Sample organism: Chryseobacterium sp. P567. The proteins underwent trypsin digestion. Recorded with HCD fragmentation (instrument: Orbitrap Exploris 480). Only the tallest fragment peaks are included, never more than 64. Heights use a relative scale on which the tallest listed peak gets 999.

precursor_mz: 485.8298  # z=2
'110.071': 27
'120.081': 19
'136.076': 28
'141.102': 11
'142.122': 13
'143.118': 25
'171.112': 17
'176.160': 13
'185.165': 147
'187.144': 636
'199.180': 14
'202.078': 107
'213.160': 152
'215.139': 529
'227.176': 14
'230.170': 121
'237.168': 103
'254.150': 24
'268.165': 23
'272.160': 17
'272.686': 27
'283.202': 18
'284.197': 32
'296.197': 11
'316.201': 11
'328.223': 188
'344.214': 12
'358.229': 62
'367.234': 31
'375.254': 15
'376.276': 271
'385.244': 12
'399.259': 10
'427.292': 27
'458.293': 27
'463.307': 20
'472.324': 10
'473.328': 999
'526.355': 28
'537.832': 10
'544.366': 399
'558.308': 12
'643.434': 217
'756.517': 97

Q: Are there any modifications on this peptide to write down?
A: Yes, report a TMT 6/10/11-plex tag on K7.

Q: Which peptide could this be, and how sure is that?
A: TIIVAPK(tmt)
ID confidence: confident

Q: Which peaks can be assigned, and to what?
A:
int VA-CO	143.118
int VA	171.112
int IV-CO	185.165
a2	187.144
int II-CO	199.180
int IV	213.160
b2	215.139
int II	227.176
whole tag	230.170
int VAP	268.165
int IVA	284.197
b3	328.223
y1	376.276
b4	427.292
y2	473.328
y3-H2O	526.355
y3	544.366
y4	643.434
y5	756.517

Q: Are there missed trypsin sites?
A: None present.